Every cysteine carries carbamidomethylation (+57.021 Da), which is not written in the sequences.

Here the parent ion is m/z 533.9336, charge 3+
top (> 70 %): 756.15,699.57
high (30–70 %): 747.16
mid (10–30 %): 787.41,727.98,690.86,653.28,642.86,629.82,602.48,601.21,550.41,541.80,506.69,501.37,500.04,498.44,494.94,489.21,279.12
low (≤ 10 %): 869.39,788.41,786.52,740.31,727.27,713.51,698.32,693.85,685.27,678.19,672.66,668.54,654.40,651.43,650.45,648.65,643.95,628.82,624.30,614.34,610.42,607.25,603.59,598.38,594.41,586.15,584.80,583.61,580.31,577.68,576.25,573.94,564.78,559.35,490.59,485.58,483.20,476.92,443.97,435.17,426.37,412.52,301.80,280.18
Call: DASHLESEETGKLIA (confidence 0.99)
Calculated monoisotopic mass: 1598.7788 Da | Mass error: +0.1 ppm | Explained intensity: 45% | Bond coverage: 8 of 14 | Source protein: Probable phosphatase C1687.21 (SPAC1687.21, O94461) | Residues: 195-209 | Measured neutral mass: 1598.779 Da
Marked peaks: 426.37 (y4-H2O or b8-H2O^2) | 435.17 (b8^2) | 500.04 (b9^2) | 501.37 (y5) | 550.41 (b10^2) | 602.48 (y6) | 603.59 (y6+i) | 642.86 (b12^2) | 653.28 (b6) | 654.40 (b6+i) | 699.57 (b13^2) | 740.31 (b7) | 747.16 (b14-H2O^2) | 756.15 (b14^2) | 869.39 (b8)

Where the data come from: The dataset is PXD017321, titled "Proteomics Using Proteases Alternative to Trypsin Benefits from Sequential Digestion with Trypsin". The sample comes from Schizosaccharomyces pombe OY26. Recorded for this sample: strain: oy26; material: whole cell lysate; extract: in-gel digest with AspN. The digestion used Asp-N. Note that the data were acquired on LTQ Orbitrap Elite with CID fragmentation. The fragment scans are low resolution (about ±0.5 m/z).